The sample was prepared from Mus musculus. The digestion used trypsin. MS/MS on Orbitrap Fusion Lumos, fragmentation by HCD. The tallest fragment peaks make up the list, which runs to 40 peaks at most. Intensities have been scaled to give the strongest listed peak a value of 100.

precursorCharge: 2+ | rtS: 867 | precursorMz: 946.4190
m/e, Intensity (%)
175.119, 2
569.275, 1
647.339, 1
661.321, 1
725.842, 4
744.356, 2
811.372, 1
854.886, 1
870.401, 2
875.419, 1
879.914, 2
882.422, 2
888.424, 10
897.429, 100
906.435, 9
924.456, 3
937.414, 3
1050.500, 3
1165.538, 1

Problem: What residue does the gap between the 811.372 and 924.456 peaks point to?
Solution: The separation is 113.084, consistent with leucine or isoleucine (L/I) at residue mass 113.084.

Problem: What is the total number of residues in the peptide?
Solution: 16 amino acid residues.

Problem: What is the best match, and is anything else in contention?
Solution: LTEERDGS(ph)LNQSSGYR - confident, 99%

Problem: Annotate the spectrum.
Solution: 175.119 [y1], 569.275 [y5], 811.372 [y7], 924.456 [y8], 744.356 [b6], 1050.500 [y10-98], 1165.538 [y11-98], 661.321 [y12-98^2], 725.842 [y13-98^2], 870.401 [b8-98], 897.429 [prec-98^2], 937.414 [prec-18^2]

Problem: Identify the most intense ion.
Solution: That peak, m/z 897.429, is prec-98^2: the whole peptide after loss of phosphoric acid.

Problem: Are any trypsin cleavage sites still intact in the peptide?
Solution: Cleavage was missed after R5, for a total of 1.